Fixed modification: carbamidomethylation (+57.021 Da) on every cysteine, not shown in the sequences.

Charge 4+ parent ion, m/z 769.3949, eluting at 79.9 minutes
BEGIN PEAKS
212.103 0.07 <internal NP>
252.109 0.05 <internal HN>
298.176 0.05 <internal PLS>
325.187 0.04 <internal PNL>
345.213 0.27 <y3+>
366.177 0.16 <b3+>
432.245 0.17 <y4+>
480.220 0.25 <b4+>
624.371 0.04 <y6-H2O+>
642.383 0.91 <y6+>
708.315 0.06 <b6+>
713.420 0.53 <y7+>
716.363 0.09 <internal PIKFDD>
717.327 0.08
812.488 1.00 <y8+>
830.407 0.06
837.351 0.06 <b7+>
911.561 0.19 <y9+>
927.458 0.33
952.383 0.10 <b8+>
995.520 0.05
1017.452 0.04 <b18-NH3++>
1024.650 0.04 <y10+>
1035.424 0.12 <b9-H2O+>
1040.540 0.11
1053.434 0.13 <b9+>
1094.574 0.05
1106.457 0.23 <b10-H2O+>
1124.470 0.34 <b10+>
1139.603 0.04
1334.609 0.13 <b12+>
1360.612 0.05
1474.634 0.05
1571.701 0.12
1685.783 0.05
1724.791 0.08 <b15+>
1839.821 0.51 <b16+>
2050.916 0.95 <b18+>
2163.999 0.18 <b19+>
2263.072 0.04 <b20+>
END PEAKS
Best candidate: DLHNPMEDTAPIKFDDPNLVVAPLSPTK (99%)
Molecular formula: C137H216N34O44S; Calculated mass: 3073.5430 Da; Intensity explained: 87%; Bonds covered: 17 of 27; Protein match: Uncharacterized protein (SMACR_06020, A0A8S8ZFK3); Residues: 520-547; Taxon: Sordaria macrospora; Precursor neutral mass: 3073.550 Da; Stretches of unproven order: D1-H3, P5-M6, P11-I12, K13-D15, P17-N18, P23-L24, P26-K28

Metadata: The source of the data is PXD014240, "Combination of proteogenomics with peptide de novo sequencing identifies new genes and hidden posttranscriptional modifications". Sample species: Sordaria macrospora. The sample: strain: R19027 (wild type); genotype: wild type; genome: PRJNA391581; material: mycelium; time: 7 days; medium: BMM liquid medium; method: trypsin digestion, pH 8. Cleaved with trypsin.